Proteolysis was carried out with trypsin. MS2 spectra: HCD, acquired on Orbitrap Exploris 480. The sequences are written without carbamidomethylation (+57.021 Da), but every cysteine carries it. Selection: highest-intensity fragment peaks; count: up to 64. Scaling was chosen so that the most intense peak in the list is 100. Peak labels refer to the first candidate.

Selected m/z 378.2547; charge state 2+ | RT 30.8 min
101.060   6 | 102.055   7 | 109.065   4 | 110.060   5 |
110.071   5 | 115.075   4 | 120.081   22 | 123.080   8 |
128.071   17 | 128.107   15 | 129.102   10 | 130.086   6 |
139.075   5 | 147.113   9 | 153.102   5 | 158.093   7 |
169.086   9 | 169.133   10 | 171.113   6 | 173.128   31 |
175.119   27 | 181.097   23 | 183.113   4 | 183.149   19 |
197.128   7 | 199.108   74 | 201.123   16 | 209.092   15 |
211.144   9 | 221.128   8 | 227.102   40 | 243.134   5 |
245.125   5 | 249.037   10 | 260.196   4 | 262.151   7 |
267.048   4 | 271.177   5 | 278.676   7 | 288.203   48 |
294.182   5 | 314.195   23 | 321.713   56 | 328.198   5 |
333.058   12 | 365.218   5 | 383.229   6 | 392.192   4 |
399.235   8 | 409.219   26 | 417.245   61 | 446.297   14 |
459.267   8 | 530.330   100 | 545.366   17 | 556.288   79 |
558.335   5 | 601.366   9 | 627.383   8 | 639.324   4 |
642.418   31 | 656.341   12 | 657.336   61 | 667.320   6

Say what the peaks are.
147.11 y1 +K, 260.20 y2 +L, 446.30 y4 +SV, 545.37 y5 +V, 642.42 y6 +P, 321.71 y6²⁺, 211.14 b2 +LP, 129.10 y1-H2O, 130.09 y1-NH3, 183.15 a2

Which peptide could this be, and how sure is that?
#1 LPVSVLK, 0.90

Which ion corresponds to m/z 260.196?
The m/z 260.196 peak is y2, meaning the last 2 residues (LK), charge 1+.

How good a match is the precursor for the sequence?
Theoretical m/z = 378.2549, thus error = -0.6 ppm.

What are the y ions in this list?
y1, y2, y4, y5 and y6.

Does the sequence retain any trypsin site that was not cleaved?
None.